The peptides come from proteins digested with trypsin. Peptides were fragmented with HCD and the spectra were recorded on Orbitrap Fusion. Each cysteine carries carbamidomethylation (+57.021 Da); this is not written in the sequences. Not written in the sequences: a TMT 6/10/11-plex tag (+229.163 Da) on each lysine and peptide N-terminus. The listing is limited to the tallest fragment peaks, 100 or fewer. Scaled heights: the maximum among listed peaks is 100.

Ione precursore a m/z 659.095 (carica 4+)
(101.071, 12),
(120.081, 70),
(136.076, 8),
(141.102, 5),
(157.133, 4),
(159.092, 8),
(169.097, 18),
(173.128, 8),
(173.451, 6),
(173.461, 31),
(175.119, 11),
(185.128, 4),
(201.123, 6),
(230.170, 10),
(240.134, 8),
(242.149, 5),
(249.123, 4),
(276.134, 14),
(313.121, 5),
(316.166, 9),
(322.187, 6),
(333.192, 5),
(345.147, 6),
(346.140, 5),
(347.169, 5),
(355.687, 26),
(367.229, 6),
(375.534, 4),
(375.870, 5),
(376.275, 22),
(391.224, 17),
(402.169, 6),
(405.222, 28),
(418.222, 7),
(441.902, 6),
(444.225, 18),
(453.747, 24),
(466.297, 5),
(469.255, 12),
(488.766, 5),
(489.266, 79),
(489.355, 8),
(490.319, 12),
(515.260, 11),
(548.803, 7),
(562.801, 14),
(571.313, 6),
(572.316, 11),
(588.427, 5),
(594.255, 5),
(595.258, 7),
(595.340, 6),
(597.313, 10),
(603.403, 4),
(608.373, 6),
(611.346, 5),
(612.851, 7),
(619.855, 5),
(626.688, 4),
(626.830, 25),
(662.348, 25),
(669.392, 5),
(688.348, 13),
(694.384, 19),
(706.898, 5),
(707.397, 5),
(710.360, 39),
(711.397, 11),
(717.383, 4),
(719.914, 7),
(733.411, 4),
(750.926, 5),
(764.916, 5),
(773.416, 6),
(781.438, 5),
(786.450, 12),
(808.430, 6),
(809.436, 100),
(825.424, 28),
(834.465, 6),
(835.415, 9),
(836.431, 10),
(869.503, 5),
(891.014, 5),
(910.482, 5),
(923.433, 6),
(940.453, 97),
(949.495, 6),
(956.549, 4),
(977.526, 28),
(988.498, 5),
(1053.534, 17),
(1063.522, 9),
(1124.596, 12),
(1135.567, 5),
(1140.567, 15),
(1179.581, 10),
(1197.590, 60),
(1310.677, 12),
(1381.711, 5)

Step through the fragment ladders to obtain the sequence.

A precursor at m/z 659.095 with charge 4+ means a neutral mass of 2632.351 Da.

In the y series, reading runs from the C-terminus and begins at water plus a proton (19.018):
y1 175.119: +156.101 = R
y2 322.187: +147.068 = F
y3 469.255: +147.068 = F
y4 597.313: +128.058 = Q
y6 825.424: +228.111 = tentatively D + L/I, or E + V, or M + P, order unknown
y7 940.453: +115.029 = perhaps D
y8 1053.534: +113.081 = L/I
y9 1140.567: +87.033 = S
y10 1197.590: +57.023 = G
y11 1310.677: +113.087 = L/I
y12 1381.711: +71.034 = A
Gap between the last y ion and the whole peptide (MH+): 1251.65 = residues left unassigned

The b series goes from the N-terminus, and its starting value is a proton (1.007):
b1 367.229: +366.222 = H with the terminal +229.16
b2 466.297: +99.068 = V
b3 595.340: +129.043 = E
b4 710.360: +115.020 = D
b5 809.436: +99.076 = V
b7 977.526: +168.090 = tentatively A + P, order unknown
b8 1124.596: +147.070 = F

Given the precursor mass, the b ion at 1124.596 and the y ion at 1381.711 break bonds that are 128.06 apart: Q

What the steps support is HVEDV<168.090>FQALGSL<115.029><228.111>QFFR; they leave the rest open. I and L are not distinguished.

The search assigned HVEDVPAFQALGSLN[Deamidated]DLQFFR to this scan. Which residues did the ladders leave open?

168.090 = PA (calculated 168.090)
115.029 = N[Deamidated] (calculated 115.027)
228.111 = DL (calculated 228.111)
The whole peptide comes to 2632.349 Da, against 2632.351 measured.

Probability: 0.99
What each peak is: 101.071 (immonium Q), 120.081 (immonium F), 141.102 (PA-28 internal), 157.133 (AL-28 internal), 169.097 (PA internal), 173.128 (SL-28 internal), 175.119 (y1), 185.128 (AL internal), 201.123 (SL internal), 230.170 (intact tag), 242.149 (LQ internal), 276.134 (FQ internal), 316.166 (PAF internal), 322.187 (y2), 347.169 (AFQ internal), 355.687 (b4^2), 367.229 (b1), 405.222 (b5^2), 444.225 (PAFQ internal), 453.747 (b6^2), 466.297 (b2), 469.255 (y3), 489.266 (b7^2), 515.260 (PAFQA internal), 562.801 (b8^2), 595.340 (b3), 597.313 (y4), 626.830 (b9^2), 662.348 (b10^2), 710.360 (b4), 781.438 (a5), 809.436 (b5), 825.424 (y6), 923.433 (y7-17), 940.453 (y7), 977.526 (b7), 1053.534 (y8), 1124.596 (b8), 1140.567 (y9), 1179.581 (y10-18), 1197.590 (y10), 1310.677 (y11), 1381.711 (y12)